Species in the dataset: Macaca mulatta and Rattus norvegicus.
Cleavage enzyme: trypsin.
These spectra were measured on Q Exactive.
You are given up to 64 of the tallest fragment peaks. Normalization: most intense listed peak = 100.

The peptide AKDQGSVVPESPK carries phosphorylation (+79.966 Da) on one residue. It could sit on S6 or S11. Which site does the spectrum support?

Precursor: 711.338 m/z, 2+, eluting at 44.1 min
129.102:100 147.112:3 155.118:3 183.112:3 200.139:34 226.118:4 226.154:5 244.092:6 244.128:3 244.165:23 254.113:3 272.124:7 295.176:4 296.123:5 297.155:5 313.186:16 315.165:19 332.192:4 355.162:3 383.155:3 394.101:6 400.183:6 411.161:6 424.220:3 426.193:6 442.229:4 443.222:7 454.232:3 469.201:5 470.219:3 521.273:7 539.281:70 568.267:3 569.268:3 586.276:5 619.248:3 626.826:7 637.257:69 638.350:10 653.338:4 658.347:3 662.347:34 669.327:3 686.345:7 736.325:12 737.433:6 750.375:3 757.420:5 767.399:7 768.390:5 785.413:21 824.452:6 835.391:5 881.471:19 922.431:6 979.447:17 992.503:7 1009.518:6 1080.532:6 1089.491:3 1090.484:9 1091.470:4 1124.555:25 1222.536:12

Site: S11. Peptide: AKDQGSVVPES[+79.9663]PK. Supporting ion data: y5 at 637.257, y6 at 736.325 and b8 at 785.413. Fit: S11, not S6.

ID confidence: 0.99
Assigned peaks: 129.10 = y1-H2O, 147.11 = y1, 183.11 = b2-NH3, 200.14 = b2, 226.15 = y2-H2O, 244.09 = int. DQ, 244.13 = int. KD, 244.17 = y2, 297.16 = b3-H2O, 313.19 = y3-H3PO4, 315.17 = b3, 394.10 = int. PES[+79.9663], 411.16 = y3, 426.19 = b4-NH3, 442.23 = y4-H3PO4, 443.22 = b4, 539.28 = y5-H3PO4, 569.27 = b6-H2O, 619.25 = y5-H2O, 626.83 = y12-H3PO4++, 637.26 = y5, 638.35 = y6-H3PO4, 658.35 = a7, 662.35 = precursor-H3PO4++, 686.35 = b7, 736.33 = y6, 757.42 = a8, 767.40 = b8-H2O, 768.39 = b8-NH3, 785.41 = b8, 824.45 = y8-H3PO4, 835.39 = y7, 881.47 = y9-H3PO4, 922.43 = y8, 979.45 = y9, 1080.53 = b11-H3PO4, 1089.49 = y10-H2O, 1090.48 = y10-NH3, 1124.56 = y11-H3PO4, 1222.54 = y11